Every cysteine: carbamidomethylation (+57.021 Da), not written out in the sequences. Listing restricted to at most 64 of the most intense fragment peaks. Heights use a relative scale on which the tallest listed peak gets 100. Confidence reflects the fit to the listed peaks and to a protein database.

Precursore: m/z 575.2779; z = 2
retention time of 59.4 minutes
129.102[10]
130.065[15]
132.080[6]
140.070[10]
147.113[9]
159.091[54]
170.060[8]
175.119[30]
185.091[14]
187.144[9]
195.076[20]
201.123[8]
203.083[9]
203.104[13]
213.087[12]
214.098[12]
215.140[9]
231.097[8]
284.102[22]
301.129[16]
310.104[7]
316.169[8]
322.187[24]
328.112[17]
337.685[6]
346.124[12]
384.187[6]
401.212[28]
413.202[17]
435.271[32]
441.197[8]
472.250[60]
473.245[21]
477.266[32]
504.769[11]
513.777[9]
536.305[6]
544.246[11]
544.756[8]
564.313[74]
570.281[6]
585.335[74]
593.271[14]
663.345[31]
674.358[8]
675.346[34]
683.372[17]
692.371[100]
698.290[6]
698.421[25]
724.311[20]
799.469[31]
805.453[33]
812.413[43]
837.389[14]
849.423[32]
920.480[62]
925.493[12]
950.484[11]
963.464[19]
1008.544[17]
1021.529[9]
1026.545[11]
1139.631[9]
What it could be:
#1 WNWWGSSVK [99%]
Modified residues: none
Molecular formula: C56H72N14O13
Theoretical neutral mass: 1148.5403 Da
Mass error: +0.8 ppm
Intensity explained: 17%
Backbone bonds with an ion: 5 of 8
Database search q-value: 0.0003
From protein: Chymotrypsin-like elastase family member 3B (CELA3B, P08861)
Position in protein: 191-199
Protein's organism: Homo sapiens
Observed mass: 1148.541 Da
Peak labels:
147.113,y1
477.266,y5
663.345,y6
849.423,y7
963.464,y8
301.129,b2
129.102,y1-H2O
284.102,b2-NH3
159.091,Imm-W

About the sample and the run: The sample material stems from Homo sapiens. Sample conditions: material: colon biopsy tissue; clinical group: severe ulcerative colitis; treatment: none (no infliximab history). The protein sample was treated with trypsin for digestion. Mass spectrometer: Orbitrap Exploris 480. Fragmentation method: HCD.